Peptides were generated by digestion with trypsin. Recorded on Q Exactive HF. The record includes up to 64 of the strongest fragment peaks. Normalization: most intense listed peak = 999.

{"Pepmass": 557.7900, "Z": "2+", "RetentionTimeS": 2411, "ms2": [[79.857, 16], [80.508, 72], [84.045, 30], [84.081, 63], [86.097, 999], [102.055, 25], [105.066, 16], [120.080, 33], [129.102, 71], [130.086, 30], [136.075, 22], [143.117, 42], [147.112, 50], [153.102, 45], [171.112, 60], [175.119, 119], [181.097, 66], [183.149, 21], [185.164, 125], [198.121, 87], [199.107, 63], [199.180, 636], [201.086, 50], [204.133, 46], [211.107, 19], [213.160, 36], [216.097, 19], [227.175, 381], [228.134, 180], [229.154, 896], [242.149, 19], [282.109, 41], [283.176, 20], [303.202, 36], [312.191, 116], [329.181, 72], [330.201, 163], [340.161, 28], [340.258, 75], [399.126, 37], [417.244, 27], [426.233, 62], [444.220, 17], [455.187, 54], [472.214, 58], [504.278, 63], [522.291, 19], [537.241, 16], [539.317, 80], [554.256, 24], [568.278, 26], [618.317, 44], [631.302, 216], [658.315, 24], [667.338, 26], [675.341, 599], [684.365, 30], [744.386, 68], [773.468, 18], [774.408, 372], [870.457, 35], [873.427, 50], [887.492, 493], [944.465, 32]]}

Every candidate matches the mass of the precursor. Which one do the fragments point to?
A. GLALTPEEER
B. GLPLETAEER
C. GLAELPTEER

Select C (GLAELPTEER). Matches among the b and y ions: 5 for A, 3 for B and 7 for C.

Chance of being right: 99%
Peaks accounted for:
- y1, 175.12
- y5, 631.30
- y6, 744.39
- y7, 873.43
- y8, 944.47
- b2, 171.11
- b3, 242.15
- b2-H2O, 153.10
- a2, 143.12
- LPT internal, 312.19
- E-H2O immonium, 84.05
- L/I immonium, 86.10
- E immonium, 102.06
Further peaks fit a co-eluting peptide: IILVGNSNVGK, charge 2, m/z 557.33; its peaks: y1 147.11, y2 204.13, b2 227.18, y3 303.20, b3 340.26, y4 417.24, y5 504.28, y6 618.32, y7 675.34, y8 774.41, y9 887.49